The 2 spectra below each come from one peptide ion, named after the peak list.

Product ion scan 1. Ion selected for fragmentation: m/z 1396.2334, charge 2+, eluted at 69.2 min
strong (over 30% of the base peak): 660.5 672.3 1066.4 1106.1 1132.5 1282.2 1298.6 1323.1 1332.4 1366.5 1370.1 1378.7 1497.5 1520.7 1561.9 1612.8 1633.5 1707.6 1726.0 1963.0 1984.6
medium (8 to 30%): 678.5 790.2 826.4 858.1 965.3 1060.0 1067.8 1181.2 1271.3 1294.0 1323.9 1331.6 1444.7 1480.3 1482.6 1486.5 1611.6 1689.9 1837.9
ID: EVVKTDSAATRIPELDFEIPAFSQK
Estimated probability: 0.90
Backbone bonds with an ion: 10 of 24
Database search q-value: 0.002
Assignments:
1633.5 → y14+
1066.4 → y9+
1707.6 → b16-H2O+
672.3 → b6+
1323.1 → b24++
1497.5 → b14+
1520.7 → y13+
1282.2 → y23++
1181.2 → y10+
1331.6 → y24++
790.2 → y7+
1271.3 → b12+

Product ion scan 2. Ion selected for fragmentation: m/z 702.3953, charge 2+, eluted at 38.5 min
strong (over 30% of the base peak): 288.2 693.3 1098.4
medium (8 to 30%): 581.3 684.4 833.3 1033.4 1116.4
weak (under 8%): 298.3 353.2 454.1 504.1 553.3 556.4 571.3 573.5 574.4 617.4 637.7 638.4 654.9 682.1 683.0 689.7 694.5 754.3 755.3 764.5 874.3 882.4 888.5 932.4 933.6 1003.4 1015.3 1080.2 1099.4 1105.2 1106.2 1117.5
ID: EIKTVESITDIR
Estimated probability: 0.99
Backbone bonds with an ion: 7 of 11
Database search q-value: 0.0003
Assignments:
693.3 → precursor-H2O++
288.2 → y2+
1098.4 → b10-H2O+
1116.4 → b10+
1033.4 → y9+
833.3 → y7+
581.3 → y10++
932.4 → y8+
637.7 → y11++
1015.3 → y9-H2O+
553.3 → b5-H2O+
454.1 → b4-H2O+
504.1 → y4+
882.4 → b8-H2O+
1117.5 → b10+ isotope

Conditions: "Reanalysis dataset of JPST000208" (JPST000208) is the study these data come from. Species sampled: Homo sapiens. Digestion: trypsin. Acquisition instrument: LTQ Orbitrap Velos. Fragments were measured at unit resolution, so match them within 0.5 m/z.